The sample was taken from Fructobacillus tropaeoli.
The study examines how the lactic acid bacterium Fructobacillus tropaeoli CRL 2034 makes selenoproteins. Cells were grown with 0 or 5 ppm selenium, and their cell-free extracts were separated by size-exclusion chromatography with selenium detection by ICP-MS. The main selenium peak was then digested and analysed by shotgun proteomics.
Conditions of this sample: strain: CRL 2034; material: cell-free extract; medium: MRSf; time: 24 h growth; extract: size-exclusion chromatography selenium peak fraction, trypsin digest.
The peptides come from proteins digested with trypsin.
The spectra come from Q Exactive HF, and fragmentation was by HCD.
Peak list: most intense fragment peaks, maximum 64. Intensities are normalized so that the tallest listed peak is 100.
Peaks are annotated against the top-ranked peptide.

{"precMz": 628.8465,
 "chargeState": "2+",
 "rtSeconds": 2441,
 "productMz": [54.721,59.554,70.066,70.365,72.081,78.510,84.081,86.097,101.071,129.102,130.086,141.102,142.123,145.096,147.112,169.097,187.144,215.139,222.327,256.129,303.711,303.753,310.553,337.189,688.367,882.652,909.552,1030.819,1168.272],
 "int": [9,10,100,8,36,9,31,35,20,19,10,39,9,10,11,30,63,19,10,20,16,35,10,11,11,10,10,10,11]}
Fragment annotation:
imm. P 70.07
imm. V 72.08
imm. K-NH3 84.08
imm. L/I 86.10
imm. Q 101.07
y1-H2O 129.10
y1-NH3 130.09
internal PA-CO 141.10
y1 147.11
internal PA 169.10
a2 187.14
b2 215.14
internal PAS 256.13
y6 688.37
Sequence: TLPASVGQQVEK [fairly confident, 90%]
PTMs: none | Calculated mass: 1255.6772 Da | Explained intensity: 71% | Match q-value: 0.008 | Source protein: NifU family (IscU) (R53137_KAKDMLNK_01310, A0ABN9Z097) | Protein positions: 26-37 | Protein's organism: Fructobacillus tropaeoli | Measured neutral mass: 1255.678 Da